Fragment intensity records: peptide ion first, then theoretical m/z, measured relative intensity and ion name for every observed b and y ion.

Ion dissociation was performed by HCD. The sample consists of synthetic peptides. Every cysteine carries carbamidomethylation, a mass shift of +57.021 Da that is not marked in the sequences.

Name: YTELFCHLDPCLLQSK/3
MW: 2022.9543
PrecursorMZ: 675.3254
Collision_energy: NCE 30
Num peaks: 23
147.11 72 y1+
234.14 261 y2+
265.12 434 b2+
362.20 188 y3+
394.16 145 b3+
423.23 217 y7++
475.29 188 y4+
507.24 43 b4+
588.37 130 y5+
605.82 217 y10++
685.83 290 y11++
748.40 72 y6+
759.37 478 y12++
815.91 434 y13++
845.45 999 y7+
880.43 854 y14++
930.95 622 y15++
951.40 14 b7+
960.48 348 y8+
1073.57 188 y9+
1179.51 58 b9+
1210.62 130 y10+
1370.66 43 y11+

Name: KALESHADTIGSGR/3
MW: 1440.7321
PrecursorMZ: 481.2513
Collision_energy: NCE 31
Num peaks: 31
175.12 50 y1+
200.14 40 b2+
232.14 10 y2+
245.14 20 y5++
313.22 10 b3+
319.17 70 y3+
333.68 340 b6++
369.20 90 b7++
376.19 809 y4+
426.71 290 b8++
442.27 30 b4+
457.23 260 y9++
477.24 170 b9++
489.28 330 y5+
500.74 330 y10++
529.30 50 b5+
533.78 30 b10++
562.29 10 b11++
565.27 190 y11++
590.33 450 y6+
621.81 559 y12++
657.33 999 y13++
666.36 100 b6+
705.35 579 y7+
737.39 20 b7+
776.39 549 y8+
852.42 30 b8+
913.45 60 y9+
953.47 40 b9+
1000.48 100 y10+
1129.52 40 y11+

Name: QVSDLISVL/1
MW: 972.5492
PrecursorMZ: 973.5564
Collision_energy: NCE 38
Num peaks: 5
228.13 866 b2+
231.17 67 y2+
315.17 422 b3+
430.19 999 b4+
543.28 377 b5+

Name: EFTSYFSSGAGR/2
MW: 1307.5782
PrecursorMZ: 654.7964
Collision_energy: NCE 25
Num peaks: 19
175.12 10 y1+
232.14 60 y2+
277.12 190 b2+
303.18 20 y3+
360.20 100 y4+
378.17 70 b3+
422.70 30 y8++
447.23 140 y5+
465.20 30 b4+
466.22 10 y9++
516.74 60 y10++
534.26 609 y6+
590.28 10 y11++
628.26 60 b5+
681.33 999 y7+
775.33 10 b6+
844.39 410 y8+
931.43 380 y9+
1032.47 410 y10+